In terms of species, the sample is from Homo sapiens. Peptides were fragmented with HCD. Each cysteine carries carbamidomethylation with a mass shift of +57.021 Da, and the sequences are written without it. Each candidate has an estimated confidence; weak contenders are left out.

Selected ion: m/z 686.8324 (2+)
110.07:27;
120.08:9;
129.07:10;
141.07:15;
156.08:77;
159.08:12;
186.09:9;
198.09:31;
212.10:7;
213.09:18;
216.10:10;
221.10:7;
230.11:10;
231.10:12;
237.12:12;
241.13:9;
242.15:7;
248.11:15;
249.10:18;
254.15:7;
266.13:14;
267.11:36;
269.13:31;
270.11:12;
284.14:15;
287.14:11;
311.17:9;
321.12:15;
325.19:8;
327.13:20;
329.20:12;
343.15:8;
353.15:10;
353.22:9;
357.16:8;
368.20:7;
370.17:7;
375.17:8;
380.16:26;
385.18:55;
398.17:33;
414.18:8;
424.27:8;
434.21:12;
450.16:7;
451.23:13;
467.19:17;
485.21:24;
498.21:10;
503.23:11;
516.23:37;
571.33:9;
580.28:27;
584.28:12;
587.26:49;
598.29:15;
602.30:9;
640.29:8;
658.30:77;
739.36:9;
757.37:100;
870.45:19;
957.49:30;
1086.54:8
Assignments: 757.37 [y7+] | 156.08 [y1+] | 658.30 [y6+] | 385.18 [y3+] | 587.26 [y5+] | 516.23 [y4+] | 267.11 [y2-NH3+] | 398.17 [b5-H2O+] | 269.13 [b4-H2O+] | 198.09 [int GGT-H2O] | 957.49 [y9+] | 110.07 [Imm-H] | 485.21 [b6-H2O+] | 870.45 [y8+] | 213.09 [int TE-H2O] | 598.29 [b7-H2O+] | 141.07 [int GT-H2O] | 284.14 [y2+] | 266.13 [y2-H2O+] | 159.08 [int GT] | 231.10 [int TE] | 287.14 [b4+] | 230.11 [int TQ] | 129.07 [b2+] | 498.21 [y4-H2O+] | 216.10 [int GGT] | 739.36 [y7-H2O+] | 186.09 [b3+] | 1086.54 [y10+] | 640.29 [y6-H2O+] | 375.17 [int AAMT] | 212.10 [int TQ-H2O] | 242.15 [int VAA]
Leading candidate: AGGTESIVAAMTQH (confident, 99%)
Molecular formula: C56H93N17O21S
Precursor error: +3.6 ppm
Share of listed intensity explained: 70%
Protein: Armadillo repeat-containing protein 6 (ARMC6, Q6NXE6)
Residues: 367-380
Species: Homo sapiens
Measured neutral mass: 1371.650 Da
Order not fixed by the main ion series: A1-G2